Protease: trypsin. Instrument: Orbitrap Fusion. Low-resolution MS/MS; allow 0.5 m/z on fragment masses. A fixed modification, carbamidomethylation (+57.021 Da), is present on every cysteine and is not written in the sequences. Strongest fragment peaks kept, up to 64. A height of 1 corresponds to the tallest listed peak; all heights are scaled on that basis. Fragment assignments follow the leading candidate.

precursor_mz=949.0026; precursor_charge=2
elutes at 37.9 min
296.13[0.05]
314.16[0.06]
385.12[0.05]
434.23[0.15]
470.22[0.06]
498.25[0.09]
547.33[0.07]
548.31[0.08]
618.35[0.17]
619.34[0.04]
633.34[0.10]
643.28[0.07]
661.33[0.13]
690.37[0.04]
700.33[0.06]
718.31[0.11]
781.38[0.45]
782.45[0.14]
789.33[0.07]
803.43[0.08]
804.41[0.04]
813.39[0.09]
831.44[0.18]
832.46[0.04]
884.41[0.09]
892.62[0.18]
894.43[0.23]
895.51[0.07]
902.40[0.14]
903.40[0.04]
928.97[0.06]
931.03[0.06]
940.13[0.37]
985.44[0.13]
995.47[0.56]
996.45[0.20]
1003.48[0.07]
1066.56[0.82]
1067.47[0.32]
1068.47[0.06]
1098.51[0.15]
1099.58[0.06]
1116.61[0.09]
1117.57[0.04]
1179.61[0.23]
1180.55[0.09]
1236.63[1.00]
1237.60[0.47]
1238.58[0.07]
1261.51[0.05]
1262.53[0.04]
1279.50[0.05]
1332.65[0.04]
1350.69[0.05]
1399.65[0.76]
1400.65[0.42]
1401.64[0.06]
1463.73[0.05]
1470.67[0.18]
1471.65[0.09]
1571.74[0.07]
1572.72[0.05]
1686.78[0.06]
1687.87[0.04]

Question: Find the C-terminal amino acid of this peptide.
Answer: Lysine (K)

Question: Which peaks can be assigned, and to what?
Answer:
- y_4, 434.23
- y_5, 547.33
- y_6, 618.35
- y_7, 781.38
- y_8, 894.43
- y_9, 995.47
- y_10, 1066.56
- y_11, 1179.61
- y_12, 1236.63
- y_13, 1399.65
- y_14, 1470.67
- y_15, 1571.74
- y_16, 1686.78
- y_17(2+), 892.62
- b_5, 498.25
- b_6, 661.33
- b_7, 718.31
- b_8, 831.44
- b_9, 902.40
- b_10, 1003.48
- b_11, 1116.61
- b_12, 1279.50
- b_13, 1350.69
- b_14, 1463.73
- b_6-H2O, 643.28
- b_7-H2O, 700.33
- b_8-H2O, 813.39
- b_9-H2O, 884.41
- b_10-H2O, 985.44
- b_11-H2O, 1098.51
- b_12-H2O, 1261.51
- b_13-H2O, 1332.65
- a_5, 470.22
- a_6, 633.34
- a_7, 690.37
- a_8, 803.43
- precursor-H2O(2+), 940.13
- y_6 iso1, 619.34
- y_7 iso1, 782.45
- b_8 iso1, 832.46
- y_8 iso1, 895.51
- b_9 iso1, 903.40
- y_9 iso1, 996.45
- y_10 iso1, 1067.47
- b_11 iso1, 1117.57
- y_11 iso1, 1180.55
- y_12 iso1, 1237.60
- b_12-H2O iso1, 1262.53
- y_13 iso1, 1400.65
- y_14 iso1, 1471.65
- y_15 iso1, 1572.72
- y_16 iso1, 1687.87

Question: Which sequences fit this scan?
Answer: LPDTAYGLATIYAITGEK (confidence 0.99)

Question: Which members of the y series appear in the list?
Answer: y4, y5, y6, y7, y8, y9, y10, y11, y12, y13, y14, y15, y16 and y17.